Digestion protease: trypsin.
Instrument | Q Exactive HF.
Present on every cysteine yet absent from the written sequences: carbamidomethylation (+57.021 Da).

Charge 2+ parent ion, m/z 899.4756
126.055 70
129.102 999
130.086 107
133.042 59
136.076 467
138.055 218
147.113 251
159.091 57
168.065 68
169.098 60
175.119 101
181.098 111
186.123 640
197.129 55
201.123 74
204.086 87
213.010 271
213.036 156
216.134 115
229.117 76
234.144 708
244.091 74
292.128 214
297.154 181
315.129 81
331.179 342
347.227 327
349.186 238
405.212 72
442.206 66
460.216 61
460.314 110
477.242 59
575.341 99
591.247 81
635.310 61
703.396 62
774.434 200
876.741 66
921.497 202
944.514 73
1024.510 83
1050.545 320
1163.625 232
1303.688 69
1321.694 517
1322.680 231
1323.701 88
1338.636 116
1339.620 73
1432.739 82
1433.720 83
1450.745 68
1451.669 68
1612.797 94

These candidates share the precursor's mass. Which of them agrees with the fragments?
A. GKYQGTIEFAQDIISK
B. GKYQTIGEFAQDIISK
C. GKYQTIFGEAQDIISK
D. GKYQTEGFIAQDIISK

A.

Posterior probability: 99%
Fragment matches: 147.113 y1, 234.144 y2, 347.227 y3, 460.314 y4, 575.341 y5, 703.396 y6, 774.434 y7, 921.497 y8, 1050.545 y9, 1163.625 y10, 1321.694 y12, 1612.797 y14, 186.123 b2, 349.186 b3, 477.242 b4, 635.310 b6, 1024.510 b9, 1338.636 b12, 129.102 y1-H2O, 130.086 y1-NH3, 216.134 y2-H2O, 1303.688 y12-H2O, 1432.739 y13-NH3, 169.098 b2-NH3, 331.179 b3-H2O, 460.216 b4-NH3, 1433.720 b13-H2O, 201.123 internal IS, 229.117 internal DI, 244.091 internal QD, 292.128 internal YQ, 315.129 internal AQD, 136.076 imm Y